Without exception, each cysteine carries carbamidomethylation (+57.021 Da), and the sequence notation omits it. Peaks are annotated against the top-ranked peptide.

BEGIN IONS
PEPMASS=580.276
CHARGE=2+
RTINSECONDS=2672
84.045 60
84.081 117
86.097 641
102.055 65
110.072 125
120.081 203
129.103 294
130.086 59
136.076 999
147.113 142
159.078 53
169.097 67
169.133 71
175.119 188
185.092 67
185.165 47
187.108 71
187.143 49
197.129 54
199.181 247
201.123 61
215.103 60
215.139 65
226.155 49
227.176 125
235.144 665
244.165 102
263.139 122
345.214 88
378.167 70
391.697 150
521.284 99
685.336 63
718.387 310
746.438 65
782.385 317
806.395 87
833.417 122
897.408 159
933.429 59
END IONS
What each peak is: {"immonium L/I": 86.097, "immonium Y": 136.076, "y1": 175.119, "int(PS)": 185.092, "int(VD-CO)": 187.108, "int(VD)": 215.103, "a2": 235.144, "b2": 263.139, "b3": 378.167, "y6^2": 391.697, "y5": 685.336, "y6-CH4SO": 718.387, "y6": 782.385, "y7-CH4SO": 833.417, "y7": 897.408}
Interpretation: YVDPSYM[Oxidation]IR [99%]
PTMs: oxidation on M7 | Formula: C52H78N12O16S | Share of listed intensity explained: 62% | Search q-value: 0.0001 | Neutral mass: 1158.537 Da | Order not shown by the fragments: Y1-V2, S5-I8

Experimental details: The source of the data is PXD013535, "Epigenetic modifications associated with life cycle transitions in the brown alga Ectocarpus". The sample is from Ectocarpus siliculosus. Conditions of this sample: strain: Ec32; material: histones from isolated nuclei; extract: acid-extracted histones, SDS-PAGE gel band, protease digest. Protease for the digest: trypsin. Instrument and fragmentation method: Q Exactive HF-X, HCD.